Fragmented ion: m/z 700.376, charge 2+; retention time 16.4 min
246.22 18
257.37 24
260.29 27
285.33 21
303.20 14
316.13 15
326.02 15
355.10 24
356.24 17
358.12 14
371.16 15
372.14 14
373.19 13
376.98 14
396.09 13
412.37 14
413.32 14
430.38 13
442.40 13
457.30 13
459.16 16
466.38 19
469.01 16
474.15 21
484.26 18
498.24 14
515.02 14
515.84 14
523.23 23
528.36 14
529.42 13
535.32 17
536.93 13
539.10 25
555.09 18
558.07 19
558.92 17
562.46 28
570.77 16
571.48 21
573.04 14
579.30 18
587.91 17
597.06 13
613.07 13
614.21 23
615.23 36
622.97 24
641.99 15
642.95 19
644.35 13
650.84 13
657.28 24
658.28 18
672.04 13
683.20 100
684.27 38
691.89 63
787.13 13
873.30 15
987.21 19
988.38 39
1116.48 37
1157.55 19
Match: VGKKDEEPEQIK
Confidence: 0.99
Mods: none | Intensity explained: 11% | Backbone bonds with an ion: 6 of 11 | Protein: NADH dehydrogenase-like protein YumB (yumB, O05267) | Residues: 245-256 | Organism: Bacillus subtilis | Order not shown by the fragments: G2-K4, P8-Q10, I11-K12
Peak annotations:
- y2+, 260.29
- y3-NH3+, 371.16
- b4-NH3+, 396.09
- b5+, 528.36
- y5+, 614.21
- y11++, 650.84
- b6+, 657.28
- y8+, 987.21

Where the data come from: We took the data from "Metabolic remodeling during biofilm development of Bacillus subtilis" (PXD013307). The specimen is from Bacillus subtilis subsp. subtilis NCIB 3610 = ATCC 6051 = DSM 10. Sample details: strain: NCIB 3610; material: pellicle biofilm cells; time: 32 h. The digest was prepared with trypsin. Peptide fragmentation: HCD. Fragment tolerance: 0.5 m/z.